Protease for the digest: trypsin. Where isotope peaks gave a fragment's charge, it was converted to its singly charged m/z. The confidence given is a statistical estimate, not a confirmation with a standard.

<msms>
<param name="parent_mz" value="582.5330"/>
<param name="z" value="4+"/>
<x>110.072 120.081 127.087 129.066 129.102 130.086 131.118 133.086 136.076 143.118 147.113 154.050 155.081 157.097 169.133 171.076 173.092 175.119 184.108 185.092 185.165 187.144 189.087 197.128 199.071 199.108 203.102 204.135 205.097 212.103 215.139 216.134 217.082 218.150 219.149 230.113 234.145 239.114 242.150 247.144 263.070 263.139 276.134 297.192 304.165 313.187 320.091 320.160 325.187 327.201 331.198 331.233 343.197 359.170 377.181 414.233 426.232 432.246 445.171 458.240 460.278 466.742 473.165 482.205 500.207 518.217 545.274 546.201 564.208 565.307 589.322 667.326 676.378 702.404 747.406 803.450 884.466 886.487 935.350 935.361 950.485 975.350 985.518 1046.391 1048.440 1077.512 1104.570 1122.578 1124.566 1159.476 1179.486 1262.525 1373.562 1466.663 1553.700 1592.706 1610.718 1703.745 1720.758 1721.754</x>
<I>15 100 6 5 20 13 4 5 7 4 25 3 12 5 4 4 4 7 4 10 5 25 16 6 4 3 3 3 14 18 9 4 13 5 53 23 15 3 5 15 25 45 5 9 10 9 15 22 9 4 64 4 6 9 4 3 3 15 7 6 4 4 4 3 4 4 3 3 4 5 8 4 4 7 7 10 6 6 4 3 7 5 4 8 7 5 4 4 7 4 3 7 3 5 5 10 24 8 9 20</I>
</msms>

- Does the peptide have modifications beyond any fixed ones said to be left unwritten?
  None to report.

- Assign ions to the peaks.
  147.11 (y(1)); 234.15 (y(2)); 331.20 (y(3)); 432.25 (y(4)); 747.41 (y(7)); 884.47 (y(8)); 985.52 (y(9)); 1122.58 (y(10)); 1466.66 (y(13)); 1553.70 (y(14)); 1610.72 (y(15)); 247.14 (b(2)); 304.17 (b(3)); 129.10 (y(1)-H2O); 130.09 (y(1)-NH3); 216.13 (y(2)-H2O); 313.19 (y(3)-H2O); 157.10 (y(3)-H2O++); 414.23 (y(4)-H2O); 545.27 (y(5)-H2O); 1104.57 (y(10)-H2O); 667.33 (y(12)-H2O++); 1592.71 (y(15)-H2O); 1720.76 (y(16)-H2O); 1721.75 (y(16)-NH3); 458.24 (b(5)-H2O); 219.15 (a(2)); 129.07 (int(GA)); 155.08 (int(AT-H2O)); 173.09 (int(AT)); 185.09 (int(PS)); 187.14 (int(TL-CO)); 197.13 (int(TL-H2O)); 199.11 (int(TP)); 205.10 (int(FG)); 212.10 (int(GAT-H2O)); 215.14 (int(TL)); 230.11 (int(GAT)); 239.11 (int(HT)); 242.15 (int(LQ)); 276.13 (int(FGA)); 325.19 (int(TLQ-H2O)); 343.20 (int(TLQ)); 377.18 (int(FGAT)); 110.07 (immonium H); 120.08 (immonium F)

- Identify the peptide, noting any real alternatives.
  VFGATLQGSDNDHTHAIMTPSK
Reliability: 99%
Lower-ranked matches: -

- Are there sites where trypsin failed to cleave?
  None.